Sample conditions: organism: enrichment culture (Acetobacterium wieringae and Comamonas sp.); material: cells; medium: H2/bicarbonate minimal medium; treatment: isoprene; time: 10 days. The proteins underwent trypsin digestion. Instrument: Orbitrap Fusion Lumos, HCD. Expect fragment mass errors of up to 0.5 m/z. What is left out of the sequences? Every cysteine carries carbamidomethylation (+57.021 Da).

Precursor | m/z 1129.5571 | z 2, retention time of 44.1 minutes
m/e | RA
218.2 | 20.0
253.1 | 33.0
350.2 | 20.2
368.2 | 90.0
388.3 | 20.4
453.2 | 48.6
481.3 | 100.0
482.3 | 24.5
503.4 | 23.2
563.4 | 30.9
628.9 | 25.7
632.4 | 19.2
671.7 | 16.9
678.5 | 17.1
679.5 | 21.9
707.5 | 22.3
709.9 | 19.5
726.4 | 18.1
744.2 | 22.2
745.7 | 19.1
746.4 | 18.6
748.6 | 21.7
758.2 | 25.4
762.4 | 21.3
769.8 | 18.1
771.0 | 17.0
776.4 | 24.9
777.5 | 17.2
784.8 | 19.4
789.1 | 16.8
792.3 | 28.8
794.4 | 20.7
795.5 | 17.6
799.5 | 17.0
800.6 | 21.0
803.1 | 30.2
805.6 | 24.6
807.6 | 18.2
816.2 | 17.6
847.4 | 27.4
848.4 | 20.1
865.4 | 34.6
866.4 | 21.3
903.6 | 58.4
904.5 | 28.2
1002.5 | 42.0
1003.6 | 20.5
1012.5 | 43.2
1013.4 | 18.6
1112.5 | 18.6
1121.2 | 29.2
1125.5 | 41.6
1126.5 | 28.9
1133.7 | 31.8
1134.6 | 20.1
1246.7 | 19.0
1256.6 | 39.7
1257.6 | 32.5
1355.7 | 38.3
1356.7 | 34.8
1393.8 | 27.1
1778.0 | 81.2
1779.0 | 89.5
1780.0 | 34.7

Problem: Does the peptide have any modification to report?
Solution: Nope.

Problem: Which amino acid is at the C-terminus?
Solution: Residue: lysine (K).

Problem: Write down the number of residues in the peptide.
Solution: 21 amino acid residues.

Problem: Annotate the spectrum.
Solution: y_2 (218.2); b_2 (253.1); b_3-H2O (350.2); b_3 (368.2); y_4 (388.3); a_4 (453.2); b_4 (481.3); b_4 13C (482.3); y_5 (503.4); b_10^2 (563.4); b_11^2 (628.9); y_6 (632.4); b_12^2 (678.5); b_6 (707.5); y_7 (745.7); b_7-H2O (776.4); b_7 (794.4); b_8-H2O (847.4); b_8 (865.4); b_8 13C (866.4); y_9 (903.6); y_9 13C (904.5); y_10 (1002.5); b_9 (1012.5); b_9 13C (1013.4); b_10 (1125.5); b_10 13C (1126.5); y_11 (1133.7); y_11 13C (1134.6); y_12 (1246.7); b_11 (1256.6); b_11 13C (1257.6); b_12 (1355.7); b_12 13C (1356.7); y_13 (1393.8); y_17 (1778.0); y_17 13C (1779.0)

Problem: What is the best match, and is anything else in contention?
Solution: HDDLPESAFLMVGTIEDAVAK
Confidence: 0.99

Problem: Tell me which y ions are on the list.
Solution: y2, y4, y5, y6, y7, y9, y10, y11, y12, y13 and y17.

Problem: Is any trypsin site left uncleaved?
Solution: No site was missed.

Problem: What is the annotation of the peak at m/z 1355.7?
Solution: The signal at m/z 1355.7 is annotated b_12: the first 12 residues (HDDLPESAFLMV), charge 1+.